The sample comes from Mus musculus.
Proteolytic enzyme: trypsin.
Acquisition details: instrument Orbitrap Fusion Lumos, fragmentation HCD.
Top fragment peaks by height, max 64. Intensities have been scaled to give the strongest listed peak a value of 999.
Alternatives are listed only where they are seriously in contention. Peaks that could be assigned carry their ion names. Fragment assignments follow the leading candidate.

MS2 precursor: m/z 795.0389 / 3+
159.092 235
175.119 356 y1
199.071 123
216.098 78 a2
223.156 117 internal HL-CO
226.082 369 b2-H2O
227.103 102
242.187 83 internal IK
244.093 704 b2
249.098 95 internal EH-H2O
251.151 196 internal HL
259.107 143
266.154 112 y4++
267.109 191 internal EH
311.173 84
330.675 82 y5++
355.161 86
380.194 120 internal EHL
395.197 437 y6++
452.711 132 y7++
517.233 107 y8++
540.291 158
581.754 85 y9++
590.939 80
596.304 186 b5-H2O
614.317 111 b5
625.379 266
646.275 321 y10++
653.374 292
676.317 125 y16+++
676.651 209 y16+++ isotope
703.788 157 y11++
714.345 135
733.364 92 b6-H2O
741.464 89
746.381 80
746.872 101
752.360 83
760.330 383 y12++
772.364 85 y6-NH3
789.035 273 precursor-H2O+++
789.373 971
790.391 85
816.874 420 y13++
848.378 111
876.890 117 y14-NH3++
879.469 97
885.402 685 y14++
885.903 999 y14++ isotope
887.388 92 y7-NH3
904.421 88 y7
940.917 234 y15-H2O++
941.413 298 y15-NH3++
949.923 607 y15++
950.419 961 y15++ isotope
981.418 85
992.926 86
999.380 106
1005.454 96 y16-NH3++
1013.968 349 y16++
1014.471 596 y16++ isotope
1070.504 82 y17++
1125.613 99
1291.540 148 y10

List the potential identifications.
ENIKEHLLDEEEDEEEARR
P(correct): 0.99